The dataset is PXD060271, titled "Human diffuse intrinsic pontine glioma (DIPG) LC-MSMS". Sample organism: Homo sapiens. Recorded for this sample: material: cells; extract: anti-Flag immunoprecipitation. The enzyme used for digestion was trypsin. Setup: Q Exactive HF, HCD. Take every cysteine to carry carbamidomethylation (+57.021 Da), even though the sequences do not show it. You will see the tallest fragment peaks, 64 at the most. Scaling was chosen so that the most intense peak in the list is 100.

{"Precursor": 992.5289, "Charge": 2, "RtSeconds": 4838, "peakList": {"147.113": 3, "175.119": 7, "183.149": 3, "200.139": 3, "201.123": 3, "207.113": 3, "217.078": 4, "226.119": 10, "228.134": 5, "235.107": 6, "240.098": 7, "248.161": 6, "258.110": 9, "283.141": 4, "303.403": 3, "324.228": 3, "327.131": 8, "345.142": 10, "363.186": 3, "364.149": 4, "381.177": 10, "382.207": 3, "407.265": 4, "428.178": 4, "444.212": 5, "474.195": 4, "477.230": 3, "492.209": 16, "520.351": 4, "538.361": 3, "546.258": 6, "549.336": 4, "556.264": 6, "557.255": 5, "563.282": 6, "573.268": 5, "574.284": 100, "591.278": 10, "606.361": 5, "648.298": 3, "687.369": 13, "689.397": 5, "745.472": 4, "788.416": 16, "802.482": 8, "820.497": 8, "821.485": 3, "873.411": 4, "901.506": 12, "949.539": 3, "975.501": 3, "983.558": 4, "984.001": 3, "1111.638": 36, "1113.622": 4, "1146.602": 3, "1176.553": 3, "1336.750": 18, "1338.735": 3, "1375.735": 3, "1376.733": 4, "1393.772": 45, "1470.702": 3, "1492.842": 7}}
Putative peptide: FSEQVGPQPLLTIPNDTK (firm, 99%)
Molecular formula: C89H142N22O29 | Precursor error: +6.0 ppm | Intensity explained: 79% | Bond coverage: 14 of 17 | Neutral mass: 1983.043 Da | Order not shown by the fragments: F1-S2, P7-Q8, P9-L10
Ion assignments: 147.11 y1 | 248.16 y2 | 363.19 y3 | 477.23 y4 | 574.28 y5 | 687.37 y6 | 788.42 y7 | 901.51 y8 | 1111.64 y10 | 1336.75 y12 | 1393.77 y13 | 1492.84 y14 | 235.11 b2 | 364.15 b3 | 492.21 b4 | 591.28 b5 | 648.30 b6 | 873.41 b8 | 557.26 y5-NH3 | 1376.73 y13-NH3 | 474.20 b4-H2O | 573.27 b5-H2O | 207.11 a2 | 563.28 a5 | 984.00 prec-NH3++ | 200.14 int. QV-CO | 226.12 int. PQ | 228.13 int. QV | 240.10 int. EQ-H2O | 258.11 int. EQ | 283.14 int. GPQ | 324.23 int. PLL | 327.13 int. PND | 345.14 int. SEQ | 382.21 int. QVGP | 428.18 int. PNDT | 444.21 int. SEQV | 538.36 int. PLLTI | 549.34 int. PQPLL